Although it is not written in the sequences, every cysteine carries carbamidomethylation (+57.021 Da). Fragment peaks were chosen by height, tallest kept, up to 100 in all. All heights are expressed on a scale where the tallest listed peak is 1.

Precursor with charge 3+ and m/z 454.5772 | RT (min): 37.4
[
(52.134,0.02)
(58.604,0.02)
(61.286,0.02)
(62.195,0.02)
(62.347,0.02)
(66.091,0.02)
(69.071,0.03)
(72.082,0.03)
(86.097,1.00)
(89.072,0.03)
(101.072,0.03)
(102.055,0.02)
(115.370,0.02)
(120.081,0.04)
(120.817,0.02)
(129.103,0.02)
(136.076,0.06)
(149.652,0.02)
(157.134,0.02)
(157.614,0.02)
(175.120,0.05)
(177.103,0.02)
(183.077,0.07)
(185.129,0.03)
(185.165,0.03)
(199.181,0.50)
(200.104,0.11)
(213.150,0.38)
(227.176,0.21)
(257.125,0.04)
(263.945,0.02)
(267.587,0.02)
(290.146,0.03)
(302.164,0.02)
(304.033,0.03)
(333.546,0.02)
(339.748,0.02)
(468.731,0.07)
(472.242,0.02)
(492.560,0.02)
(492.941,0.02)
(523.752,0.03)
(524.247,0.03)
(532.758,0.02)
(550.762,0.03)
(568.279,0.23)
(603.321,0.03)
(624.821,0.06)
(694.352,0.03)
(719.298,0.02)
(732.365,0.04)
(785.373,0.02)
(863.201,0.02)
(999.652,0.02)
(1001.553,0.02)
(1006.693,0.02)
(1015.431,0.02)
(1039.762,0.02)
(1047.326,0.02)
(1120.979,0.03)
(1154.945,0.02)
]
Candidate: ILAQGFEANKDR
Probability correct: 99%
Runners-up: n/a
Mods: none
Molecular formula: C59H96N18O19
Calculated mass: 1360.7099 Da
Intensity explained: 67%
Cleavages seen: 8 of 11
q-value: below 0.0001
From protein: Ribose-5-phosphate isomerase (CNAG_01395, J9VJV4)
Organism: Cryptococcus neoformans
Measured neutral mass: 1360.710 Da
Residues whose order the peaks leave open: G5-F6, A8-K10
Assigned peaks: 175.120 is y1 | 290.146 is y2 | 603.321 is y5 | 302.164 is y5 2+ | 732.365 is y6 | 468.731 is y8 2+ | 532.758 is y9 2+ | 568.279 is y10 2+ | 624.821 is y11 2+ | 227.176 is b2 | 523.752 is y9-H2O 2+ | 524.247 is y9-NH3 2+ | 199.181 is a2 | 157.134 is int LA-CO | 185.129 is int LA | 200.104 is int AQ | 257.125 is int AQG | 86.097 is Imm-L/I | 101.072 is Imm-Q | 102.055 is Imm-E | 120.081 is Imm-F

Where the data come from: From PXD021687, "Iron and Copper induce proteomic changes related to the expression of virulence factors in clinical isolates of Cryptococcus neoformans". Sample from Cryptococcus neoformans VNI. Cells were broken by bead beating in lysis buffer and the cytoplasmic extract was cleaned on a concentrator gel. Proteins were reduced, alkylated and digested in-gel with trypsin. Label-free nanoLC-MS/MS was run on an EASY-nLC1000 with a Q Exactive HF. The sample: strain: clinical isolate 2807 (VNI); material: cytoplasmic protein extract of yeast cells; medium: minimal medium. Enzymatic digestion was performed using trypsin. The peptides were measured on Q Exactive HF.